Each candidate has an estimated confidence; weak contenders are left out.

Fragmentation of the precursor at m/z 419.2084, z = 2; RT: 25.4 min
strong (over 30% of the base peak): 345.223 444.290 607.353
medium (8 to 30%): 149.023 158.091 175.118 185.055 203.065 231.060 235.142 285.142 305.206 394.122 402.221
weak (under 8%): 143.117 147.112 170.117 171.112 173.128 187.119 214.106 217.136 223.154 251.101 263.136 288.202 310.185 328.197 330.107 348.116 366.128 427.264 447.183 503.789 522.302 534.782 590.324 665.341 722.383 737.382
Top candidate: DDYVGLR
How sure: very strong
Modified residues: none
Bond coverage: 6 of 6
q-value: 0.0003
Residues whose order the peaks leave open: none
Fragment annotation:
143.117,internal GL-CO
158.091,y1-NH3
171.112,internal GL
175.118,y1
203.065,a2
231.060,b2
235.142,internal YV-CO
263.136,internal YV
288.202,y2
328.197,y3-NH3
345.223,y3
366.128,a3
394.122,b3
427.264,y4-NH3
444.290,y4
590.324,y5-NH3
607.353,y5
722.383,y6

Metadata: Organism: Arabidopsis thaliana. The study maps nitrogen-dependent interactomes of the SnRK1 and TOR kinase complexes in Arabidopsis PSB-D cell suspension cultures. Bait fusions were analysed by GSrhino affinity purification or TurboID proximity labeling, in triplicate, under 48 h nitrogen starvation or after 1 mM KNO3 repletion (15 min or 1 h), with wild-type or GFP-TurboID negative controls. Experimental condition: strain: PSB-D cell culture; material: cell suspension culture cells. Digestion protease: trypsin. Instrument of acquisition: Q Exactive.